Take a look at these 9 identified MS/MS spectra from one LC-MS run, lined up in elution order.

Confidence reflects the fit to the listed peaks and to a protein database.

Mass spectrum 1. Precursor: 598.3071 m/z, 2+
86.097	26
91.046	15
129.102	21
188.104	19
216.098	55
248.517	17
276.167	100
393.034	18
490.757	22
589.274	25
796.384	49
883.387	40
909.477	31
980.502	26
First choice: NTAINYKDTR (90%)
Backbone bonds with an ion: 4 of 9; Protein match: Large ribosomal subunit assembly factor BipA (bipA, A0ABM5LW21); Protein positions: 62-71; Protein's organism: Bacillus atrophaeus; Order taken from the database: N1-T2, N5-D8, T9-R10
Peaks accounted for: 86.097 [immonium L/I], 188.104 [a2], 216.098 [b2], 276.167 [y2], 490.757 [y8²⁺], 796.384 [y6], 909.477 [y7], 980.502 [y8]

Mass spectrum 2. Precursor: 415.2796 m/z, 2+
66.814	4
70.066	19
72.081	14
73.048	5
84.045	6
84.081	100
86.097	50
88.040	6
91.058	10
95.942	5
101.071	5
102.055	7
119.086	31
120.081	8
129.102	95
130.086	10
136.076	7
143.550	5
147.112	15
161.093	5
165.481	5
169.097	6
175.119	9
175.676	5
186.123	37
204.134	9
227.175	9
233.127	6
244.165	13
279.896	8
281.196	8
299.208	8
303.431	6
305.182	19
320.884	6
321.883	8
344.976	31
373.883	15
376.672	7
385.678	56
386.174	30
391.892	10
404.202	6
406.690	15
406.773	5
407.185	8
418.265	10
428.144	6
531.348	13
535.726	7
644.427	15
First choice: GKLILTGK (99%)
Backbone bonds with an ion: 6 of 7; Protein match: Lon protease (lon, A0ABM5LZH6); Protein positions: 620-627; Protein's organism: Bacillus atrophaeus; Order taken from the database: G1-K2
Peaks accounted for: 84.081 [immonium K-NH3], 86.097 [immonium L/I], 129.102 [y1-H2O], 130.086 [y1-NH3], 147.112 [y1], 169.097 [b2-NH3], 186.123 [b2], 204.134 [y2], 281.196 [b3-H2O], 299.208 [b3], 305.182 [y3], 418.265 [y4], 531.348 [y5], 644.427 [y6]

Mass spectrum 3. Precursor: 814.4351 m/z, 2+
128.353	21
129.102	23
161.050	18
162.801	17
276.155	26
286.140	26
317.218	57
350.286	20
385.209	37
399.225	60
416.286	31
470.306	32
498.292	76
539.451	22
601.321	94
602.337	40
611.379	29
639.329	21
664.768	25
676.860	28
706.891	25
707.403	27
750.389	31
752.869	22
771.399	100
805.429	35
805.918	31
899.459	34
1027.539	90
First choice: ASIRDLDQKPLDEK (90%)
Backbone bonds with an ion: 4 of 13; Protein match: Spore membrane component (BATR1942_09340, A0ABM5LYI6); Protein positions: 114-127; Protein's organism: Bacillus atrophaeus; Order taken from the database: A1-D7, P10-D12, E13-K14
Peaks accounted for: 129.102 [y1-H2O], 276.155 [y2], 601.321 [y5], 676.860 [b12²⁺], 771.399 [b7], 805.429 [precursor-H2O²⁺], 805.918 [precursor-NH3²⁺], 899.459 [b8]

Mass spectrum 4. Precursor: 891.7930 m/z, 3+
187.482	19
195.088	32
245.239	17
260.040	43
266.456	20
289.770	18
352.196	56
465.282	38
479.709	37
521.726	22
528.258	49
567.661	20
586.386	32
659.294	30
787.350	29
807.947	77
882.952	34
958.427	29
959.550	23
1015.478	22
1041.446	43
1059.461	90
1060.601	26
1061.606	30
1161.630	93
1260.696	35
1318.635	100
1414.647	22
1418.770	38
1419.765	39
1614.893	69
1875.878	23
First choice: HGYAVMQNGTPVGTVTTGTQSPTLKK (90%)
Backbone bonds with an ion: 12 of 25; Protein match: Aminomethyltransferase (gcvT, A0ABN3ZFM5); Protein positions: 298-323; Protein's organism: Bacillus atrophaeus; Order taken from the database: H1-G2, Y3-V5, N8-G9, P11-V12, G13-T14, G18-S21, P22-K26
Peaks accounted for: 195.088 [b2], 479.709 [b9²⁺], 521.726 [b10-NH3²⁺], 528.258 [b5], 586.386 [y5], 659.294 [b6], 787.350 [b7], 807.947 [y16²⁺], 958.427 [b9], 959.550 [y9], 1041.446 [b10-H2O], 1059.461 [b10], 1060.601 [y10], 1061.606 [y10 M+1], 1161.630 [y11], 1260.696 [y12], 1418.770 [y14], 1419.765 [y14 M+1], 1614.893 [y16]

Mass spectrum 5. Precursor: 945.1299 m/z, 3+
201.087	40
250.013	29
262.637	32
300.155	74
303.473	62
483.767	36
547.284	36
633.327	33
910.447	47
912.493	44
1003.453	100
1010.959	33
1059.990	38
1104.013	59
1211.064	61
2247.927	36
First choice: EAVISQSIDALDGENVSEDSKVDKER (90%)
Backbone bonds with an ion: 7 of 25; Protein match: Hydrolase involved in teichuronic acid synthesis (BATR1942_15675, A0ABM5M1M2); Protein positions: 139-164; Protein's organism: Bacillus atrophaeus; Order taken from the database: E1-A2, S5-S7, D9-A10, L11-V22, D23-R26
Peaks accounted for: 201.087 [b2], 300.155 [b3], 547.284 [y4], 910.447 [y16²⁺], 1003.453 [y18²⁺], 1059.990 [y19²⁺], 1211.064 [y22²⁺]

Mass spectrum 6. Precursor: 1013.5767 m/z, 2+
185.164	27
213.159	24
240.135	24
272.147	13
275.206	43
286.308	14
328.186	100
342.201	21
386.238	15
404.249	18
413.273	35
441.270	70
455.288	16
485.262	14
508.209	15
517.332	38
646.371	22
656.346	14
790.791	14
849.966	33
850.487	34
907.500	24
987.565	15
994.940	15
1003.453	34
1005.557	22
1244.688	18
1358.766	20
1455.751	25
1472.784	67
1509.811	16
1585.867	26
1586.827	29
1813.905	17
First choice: VIDLINNEKEVLEIEKK (99%)
Backbone bonds with an ion: 11 of 16; Protein match: Lon protease (lon, A0ABM5LZH6); Protein positions: 194-210; Protein's organism: Bacillus atrophaeus; Order taken from the database: V1-I2, E8-K9, E10-L12
Peaks accounted for: 185.164 [a2], 213.159 [b2], 275.206 [y2], 328.186 [b3], 342.201 [int. IDL], 386.238 [y3-H2O], 404.249 [y3], 413.273 [a4], 441.270 [b4], 455.288 [int. IDLI], 485.262 [int. LEIE], 517.332 [y4], 646.371 [y5], 907.500 [y15²⁺], 987.565 [y8], 1244.688 [y10], 1358.766 [y11], 1455.751 [y12-NH3], 1472.784 [y12], 1509.811 [b13], 1585.867 [y13]

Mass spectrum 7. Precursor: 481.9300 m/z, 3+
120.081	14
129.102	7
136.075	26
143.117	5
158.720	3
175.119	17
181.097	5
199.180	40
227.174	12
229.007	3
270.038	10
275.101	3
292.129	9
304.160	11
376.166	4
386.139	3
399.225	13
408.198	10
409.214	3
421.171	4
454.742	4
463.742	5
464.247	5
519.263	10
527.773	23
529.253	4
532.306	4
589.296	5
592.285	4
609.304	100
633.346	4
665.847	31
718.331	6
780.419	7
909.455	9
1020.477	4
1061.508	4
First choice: LLYQEFTAFRR (99%)
Backbone bonds with an ion: 6 of 10; Protein match: Fusion methylase and nucleotide pyrophosphohydrolase (BATR1942_18900, A0ABM5M3G4); Protein positions: 228-238; Protein's organism: Bacillus atrophaeus; Order taken from the database: F6-R10
Peaks accounted for: 120.081 [immonium F], 136.075 [immonium Y], 175.119 [y1], 199.180 [a2], 227.174 [b2], 292.129 [int. YQ], 399.225 [y6²⁺], 421.171 [int. YQE], 454.742 [y7-H2O²⁺], 463.742 [y7²⁺], 464.247 [y7²⁺ M+1], 519.263 [y8-NH3²⁺], 527.773 [y8²⁺], 609.304 [y9²⁺], 633.346 [y5-NH3], 665.847 [y10²⁺], 780.419 [y6-NH3], 909.455 [y7-NH3]

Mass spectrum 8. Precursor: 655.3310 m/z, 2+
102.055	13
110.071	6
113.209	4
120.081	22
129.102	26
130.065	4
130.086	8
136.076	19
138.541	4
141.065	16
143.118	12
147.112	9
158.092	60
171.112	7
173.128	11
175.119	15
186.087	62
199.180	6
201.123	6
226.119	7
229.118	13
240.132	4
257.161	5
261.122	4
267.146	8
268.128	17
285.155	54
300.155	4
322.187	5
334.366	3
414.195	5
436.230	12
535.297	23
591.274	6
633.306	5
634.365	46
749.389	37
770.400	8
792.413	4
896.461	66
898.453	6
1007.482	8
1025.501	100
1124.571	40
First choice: NAVEFDVVNFR (99%)
Backbone bonds with an ion: 9 of 10; Protein match: tRNA (guanine-N(1)-)-methyltransferase (trmD, A0ABM5LW69); Protein positions: 29-39; Protein's organism: Bacillus atrophaeus; Order taken from the database: N1-A2
Peaks accounted for: 102.055 [immonium E], 120.081 [immonium F], 143.118 [int. AV-CO], 158.092 [a2], 171.112 [int. AV], 175.119 [y1], 186.087 [b2], 201.123 [int. VE-CO], 229.118 [int. VE], 257.161 [a3], 267.146 [b3-H2O], 268.128 [b3-NH3], 285.155 [b3], 300.155 [int. AVE], 322.187 [y2], 414.195 [b4], 436.230 [y3], 535.297 [y4], 634.365 [y5], 749.389 [y6], 896.461 [y7], 1025.501 [y8], 1124.571 [y9]

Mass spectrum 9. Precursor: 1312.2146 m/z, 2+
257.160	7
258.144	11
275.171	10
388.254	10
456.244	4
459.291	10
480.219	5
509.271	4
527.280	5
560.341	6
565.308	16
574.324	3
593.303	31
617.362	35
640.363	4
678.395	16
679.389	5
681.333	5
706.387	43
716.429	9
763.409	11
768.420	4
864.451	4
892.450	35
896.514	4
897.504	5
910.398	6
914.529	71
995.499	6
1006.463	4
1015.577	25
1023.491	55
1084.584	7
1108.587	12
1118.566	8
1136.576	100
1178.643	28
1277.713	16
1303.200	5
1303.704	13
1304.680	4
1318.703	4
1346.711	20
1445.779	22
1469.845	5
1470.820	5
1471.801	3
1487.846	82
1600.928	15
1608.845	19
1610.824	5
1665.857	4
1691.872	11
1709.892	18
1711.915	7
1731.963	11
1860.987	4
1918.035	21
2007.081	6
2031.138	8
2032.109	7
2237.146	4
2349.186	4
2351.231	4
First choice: LLNDHLGEMLPIVYTPTVGTAIQK (99%)
Backbone bonds with an ion: 17 of 23; Protein match: Malate dehydrogenase (BATR1942_12745, A0ABM5M063); Protein positions: 92-115; Protein's organism: Bacillus atrophaeus; Order taken from the database: L1-D4, P11-I12, P16-T17, Q23-K24
Peaks accounted for: 257.160 [y2-H2O], 258.144 [y2-NH3], 275.171 [y2], 388.254 [y3], 456.244 [b4], 459.291 [y4], 480.219 [int. LNDH], 527.280 [int. PTVGTA], 560.341 [y5], 565.308 [a5], 574.324 [int. PIVYT], 593.303 [b5], 617.362 [y6], 678.395 [a6], 706.387 [b6], 716.429 [y7], 763.409 [b7], 864.451 [a8], 892.450 [b8], 896.514 [y9-H2O], 897.504 [y9-NH3], 914.529 [y9], 995.499 [a9], 1006.463 [b9-NH3], 1015.577 [y10], 1023.491 [b9], 1084.584 [y20²⁺], 1108.587 [a10], 1136.576 [b10], 1178.643 [y11], 1277.713 [y12], 1303.200 [precursor-H2O²⁺], 1303.704 [precursor-NH3²⁺], 1346.711 [b12], 1445.779 [b13], 1469.845 [y14-H2O], 1470.820 [y14-NH3], 1487.846 [y14], 1600.928 [y15], 1608.845 [b14], 1691.872 [b15-H2O], 1709.892 [b15], 1731.963 [y16], 1918.035 [y18]

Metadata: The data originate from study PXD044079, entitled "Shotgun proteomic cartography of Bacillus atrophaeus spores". The sample was sourced from Bacillus atrophaeus ATCC 9372. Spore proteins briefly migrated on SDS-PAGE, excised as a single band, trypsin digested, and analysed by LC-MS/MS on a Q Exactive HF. Conditions of this sample: strain: ATCC 9372; material: spores; extract: SDS-PAGE single band, trypsin digest. Digestion of the proteins employed trypsin. Measured on Q Exactive HF.